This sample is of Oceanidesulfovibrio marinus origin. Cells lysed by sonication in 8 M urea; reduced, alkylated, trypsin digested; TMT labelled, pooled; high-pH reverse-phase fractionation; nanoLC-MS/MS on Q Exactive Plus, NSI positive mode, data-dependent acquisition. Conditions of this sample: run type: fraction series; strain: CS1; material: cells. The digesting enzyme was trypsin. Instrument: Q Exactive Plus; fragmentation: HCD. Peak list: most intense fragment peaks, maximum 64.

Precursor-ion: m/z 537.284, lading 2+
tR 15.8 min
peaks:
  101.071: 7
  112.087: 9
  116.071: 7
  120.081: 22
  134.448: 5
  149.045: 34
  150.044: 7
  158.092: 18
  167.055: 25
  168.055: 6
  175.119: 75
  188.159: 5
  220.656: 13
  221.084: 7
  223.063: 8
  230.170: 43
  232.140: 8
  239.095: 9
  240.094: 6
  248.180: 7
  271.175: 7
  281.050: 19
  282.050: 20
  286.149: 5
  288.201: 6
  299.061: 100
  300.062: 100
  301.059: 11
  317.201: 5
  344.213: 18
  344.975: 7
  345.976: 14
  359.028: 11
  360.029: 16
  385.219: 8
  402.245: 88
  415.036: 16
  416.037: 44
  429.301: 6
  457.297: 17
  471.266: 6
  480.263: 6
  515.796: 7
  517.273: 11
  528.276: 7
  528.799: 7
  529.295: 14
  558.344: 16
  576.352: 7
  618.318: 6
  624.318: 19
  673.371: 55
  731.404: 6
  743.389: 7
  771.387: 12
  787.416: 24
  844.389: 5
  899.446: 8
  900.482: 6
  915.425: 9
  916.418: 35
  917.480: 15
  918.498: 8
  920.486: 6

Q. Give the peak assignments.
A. 101.07 imm Q, 112.09 imm R-NH3, 120.08 imm F, 158.09 y1-NH3, 175.12 y1, 230.17 whole tag, 286.15 y2-NH3, 317.20 b1, 480.26 b2, 528.28 parent-H2O++, 624.32 b4, 743.39 a5, 771.39 b5, 899.45 b6

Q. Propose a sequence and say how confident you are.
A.
* [TMT6plex]-SYGSFQR (confidence 0.95)

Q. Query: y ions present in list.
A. y1.

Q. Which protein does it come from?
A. Hsp20/alpha crystallin family protein (DQK91_00595, A0A6P1ZPM8), residues 103 to 109.

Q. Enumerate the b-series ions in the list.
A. b1, b2, b4, b5 and b6.